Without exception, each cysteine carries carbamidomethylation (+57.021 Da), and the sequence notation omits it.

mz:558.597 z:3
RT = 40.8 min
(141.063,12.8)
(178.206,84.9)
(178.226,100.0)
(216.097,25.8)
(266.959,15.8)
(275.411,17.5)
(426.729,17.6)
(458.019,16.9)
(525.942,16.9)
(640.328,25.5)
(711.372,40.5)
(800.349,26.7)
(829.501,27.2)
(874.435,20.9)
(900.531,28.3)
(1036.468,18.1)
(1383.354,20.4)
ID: GK[+114.0429]ADGGAEYATYQTK (low, 60%) or another sequence or form (low, 40%)
Annotated peaks: 640.328 (y5), 711.372 (y6), 800.349 (b8), 874.435 (y7)

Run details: This one is from Homo sapiens. Conditions of this sample: strain: HEK293T; material: cells; genotype: mysterin RZ finger mutant (H4509A) overexpression; extract: K-ε-GG ubiquitin remnant peptide enrichment. Digestion enzyme: trypsin. Measured on Orbitrap Fusion Lumos (HCD).